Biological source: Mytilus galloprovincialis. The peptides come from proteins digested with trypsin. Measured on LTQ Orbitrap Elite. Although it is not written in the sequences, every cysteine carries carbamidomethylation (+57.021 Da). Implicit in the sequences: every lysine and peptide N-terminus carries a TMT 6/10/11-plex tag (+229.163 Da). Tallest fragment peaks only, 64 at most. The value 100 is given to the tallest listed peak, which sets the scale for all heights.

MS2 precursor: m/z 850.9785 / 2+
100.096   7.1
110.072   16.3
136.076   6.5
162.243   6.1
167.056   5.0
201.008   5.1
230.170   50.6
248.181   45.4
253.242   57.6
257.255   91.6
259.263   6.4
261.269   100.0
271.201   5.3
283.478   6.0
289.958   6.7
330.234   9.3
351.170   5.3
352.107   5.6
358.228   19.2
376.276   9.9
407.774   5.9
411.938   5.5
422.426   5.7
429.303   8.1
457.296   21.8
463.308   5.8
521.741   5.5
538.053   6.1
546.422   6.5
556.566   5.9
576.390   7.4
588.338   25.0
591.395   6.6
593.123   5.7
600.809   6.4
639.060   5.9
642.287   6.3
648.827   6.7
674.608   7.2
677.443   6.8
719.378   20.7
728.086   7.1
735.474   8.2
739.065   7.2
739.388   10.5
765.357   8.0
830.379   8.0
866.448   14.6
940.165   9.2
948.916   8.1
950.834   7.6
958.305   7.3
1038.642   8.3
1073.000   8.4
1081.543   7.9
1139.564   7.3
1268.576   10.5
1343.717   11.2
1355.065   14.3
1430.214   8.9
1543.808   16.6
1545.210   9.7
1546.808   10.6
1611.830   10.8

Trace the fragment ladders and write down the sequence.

The neutral mass calculated from the precursor m/z 850.9785 and charge 2+ is 1699.942 Da.

The y ladder begins at 19.018 (water plus a proton) and is read from the C-terminus:
y1 376.276: +357.258 = K(+229.16)
y2 463.308: +87.032 = S
y3 576.390: +113.082 = L/I
y4 677.443: +101.053 = T
y? 1343.717: +666.274 = an unassigned stretch
Last y ion to whole peptide (MH+): 357.23 = Q with the terminal +229.16

Starting from a proton (1.007), the b series reads from the N-terminus:
b1 358.228: +357.221 = Q with the terminal +229.16
b2 457.296: +99.068 = V
b3 588.338: +131.042 = M
b4 719.378: +131.040 = M
b5 866.448: +147.070 = F

b 866.448 plus y 677.443 differs from the neutral mass plus two protons by 158.07 = a gap that may be A + S, or G + T (this step gives no order)

These singly charged ions give only part of the sequence: QVMMF[158.07]TLSK. L stands for leucine or isoleucine, which have the same mass.

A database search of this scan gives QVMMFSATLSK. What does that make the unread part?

SA accounts for the 158.07 gap (calc. 158.069).
The whole peptide comes to 1699.941 Da, against 1699.942 measured.

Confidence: firm, 99%
Peak labels: 230.17 = intact tag | 330.23 = a1+ | 358.23 = b1+ | 376.28 = y1+ | 429.30 = a2+ | 457.30 = b2+ | 463.31 = y2+ | 576.39 = y3+ | 588.34 = b3+ | 677.44 = y4+ | 719.38 = b4+ | 866.45 = b5+ | 1343.72 = y10+